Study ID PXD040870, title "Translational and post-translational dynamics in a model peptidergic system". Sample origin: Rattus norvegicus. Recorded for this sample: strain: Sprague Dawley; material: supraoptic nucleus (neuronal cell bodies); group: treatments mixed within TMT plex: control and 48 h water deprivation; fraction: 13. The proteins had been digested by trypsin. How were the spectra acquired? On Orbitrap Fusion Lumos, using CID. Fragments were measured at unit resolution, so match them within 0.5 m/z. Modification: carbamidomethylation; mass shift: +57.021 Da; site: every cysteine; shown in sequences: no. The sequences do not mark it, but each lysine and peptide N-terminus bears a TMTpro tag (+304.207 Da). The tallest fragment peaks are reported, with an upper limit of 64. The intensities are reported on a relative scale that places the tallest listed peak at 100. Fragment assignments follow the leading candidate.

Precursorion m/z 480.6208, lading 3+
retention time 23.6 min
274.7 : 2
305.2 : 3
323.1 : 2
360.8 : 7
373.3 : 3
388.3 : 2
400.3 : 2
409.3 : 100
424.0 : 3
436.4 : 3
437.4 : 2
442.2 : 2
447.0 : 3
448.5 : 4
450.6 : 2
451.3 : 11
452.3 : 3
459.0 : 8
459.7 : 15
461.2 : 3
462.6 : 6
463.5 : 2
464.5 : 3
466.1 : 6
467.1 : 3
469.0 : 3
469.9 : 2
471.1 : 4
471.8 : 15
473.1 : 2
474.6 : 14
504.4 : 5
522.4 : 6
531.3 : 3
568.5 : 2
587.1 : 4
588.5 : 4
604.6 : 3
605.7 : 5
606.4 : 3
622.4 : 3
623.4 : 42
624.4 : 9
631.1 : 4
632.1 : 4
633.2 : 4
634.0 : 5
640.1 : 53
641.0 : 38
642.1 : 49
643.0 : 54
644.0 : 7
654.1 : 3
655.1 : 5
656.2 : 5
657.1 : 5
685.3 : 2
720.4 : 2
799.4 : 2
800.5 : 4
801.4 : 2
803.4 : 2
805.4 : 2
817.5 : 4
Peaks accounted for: 451.3 -> y1; 522.4 -> y2; 623.4 -> y3; 817.5 -> b5; 409.3 -> b5 2+; 459.7 -> b6 2+; 474.6 -> precursor-H2O 3+; 452.3 -> y1 M+1; 624.4 -> y3 M+1
Proposed peptide: RSPGDTAK - 99%
Mods: only the fixed ones
Calculated monoisotopic mass: 1438.8389 Da
Explained intensity: 35%
Bonds covered: 3 of 7
Order not shown by the fragments: R1-D5